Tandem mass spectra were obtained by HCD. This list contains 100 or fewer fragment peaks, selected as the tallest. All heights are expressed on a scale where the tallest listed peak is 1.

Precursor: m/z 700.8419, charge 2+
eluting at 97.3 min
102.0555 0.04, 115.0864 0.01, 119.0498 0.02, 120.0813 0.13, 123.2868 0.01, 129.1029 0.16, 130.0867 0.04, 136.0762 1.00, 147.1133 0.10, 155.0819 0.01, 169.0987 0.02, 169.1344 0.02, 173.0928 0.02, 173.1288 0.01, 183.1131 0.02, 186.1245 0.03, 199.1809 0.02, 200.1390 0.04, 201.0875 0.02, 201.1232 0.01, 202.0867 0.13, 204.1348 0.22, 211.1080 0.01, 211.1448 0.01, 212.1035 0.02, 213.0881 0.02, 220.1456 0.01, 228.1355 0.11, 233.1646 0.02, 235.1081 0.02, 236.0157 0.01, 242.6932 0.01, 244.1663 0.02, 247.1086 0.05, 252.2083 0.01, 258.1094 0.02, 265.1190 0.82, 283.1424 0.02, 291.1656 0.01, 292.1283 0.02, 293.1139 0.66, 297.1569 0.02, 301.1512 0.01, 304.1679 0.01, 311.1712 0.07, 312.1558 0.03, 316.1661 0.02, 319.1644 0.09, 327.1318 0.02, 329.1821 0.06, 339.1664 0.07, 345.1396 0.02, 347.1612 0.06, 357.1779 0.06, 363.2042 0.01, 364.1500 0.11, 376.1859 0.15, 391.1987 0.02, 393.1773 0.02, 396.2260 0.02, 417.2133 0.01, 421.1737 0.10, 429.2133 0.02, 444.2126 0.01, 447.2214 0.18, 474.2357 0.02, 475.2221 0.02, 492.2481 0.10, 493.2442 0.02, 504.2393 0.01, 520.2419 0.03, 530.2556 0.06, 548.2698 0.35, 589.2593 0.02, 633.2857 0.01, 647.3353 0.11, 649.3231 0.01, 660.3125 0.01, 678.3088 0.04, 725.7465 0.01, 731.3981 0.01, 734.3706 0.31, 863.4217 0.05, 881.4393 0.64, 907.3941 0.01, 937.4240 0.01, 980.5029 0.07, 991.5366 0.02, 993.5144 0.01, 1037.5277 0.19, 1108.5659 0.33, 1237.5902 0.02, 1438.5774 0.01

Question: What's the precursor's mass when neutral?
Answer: That works out to 1399.669 Da: (m/z − 1.00728) × 2.

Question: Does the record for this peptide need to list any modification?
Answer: No reportable modification.

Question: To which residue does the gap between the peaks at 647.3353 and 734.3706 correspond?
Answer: That is a gap of 87.0353, so it matches serine (S) (residue mass 87.0320).

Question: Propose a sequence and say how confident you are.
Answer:
- YEAGVFSVTAGDGK 0.99

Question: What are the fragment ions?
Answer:
* 147.1133 = y1 +K
* 204.1348 = y2 +G
* 319.1644 = y3 +D
* 376.1859 = y4 +G
* 447.2214 = y5 +A
* 548.2698 = y6 +T
* 647.3353 = y7 +V
* 734.3706 = y8 +S
* 881.4393 = y9 +F
* 980.5029 = y10 +V
* 1037.5277 = y11 +G
* 1108.5659 = y12 +A
* 293.1139 = b2 +YE
* 364.1500 = b3 +A
* 421.1737 = b4 +G
* 520.2419 = b5 +V
* 129.1029 = y1-H2O
* 130.0867 = y1-NH3
* 186.1245 = y2-H2O
* 301.1512 = y3-H2O
* 429.2133 = y5-H2O
* 530.2556 = y6-H2O
* 863.4217 = y9-H2O
* 265.1190 = a2
* 393.1773 = a4
* 492.2481 = a5
* 155.0819 = internal-TA-H2O
* 173.0928 = internal-TA
* 173.1288 = internal-VT-CO
* 183.1131 = internal-VT-H2O
* 201.0875 = internal-EA
* 201.1232 = internal-VT
* 228.1355 = internal-AGV
* 235.1081 = internal-FS
* 258.1094 = internal-EAG
* 304.1679 = internal-GVF
* 329.1821 = internal-VTAG
* 345.1396 = internal-TAGD
* 357.1779 = internal-EAGV
* 391.1987 = internal-GVFS
* 102.0555 = imm. E
* 120.0813 = imm. F
* 136.0762 = imm. Y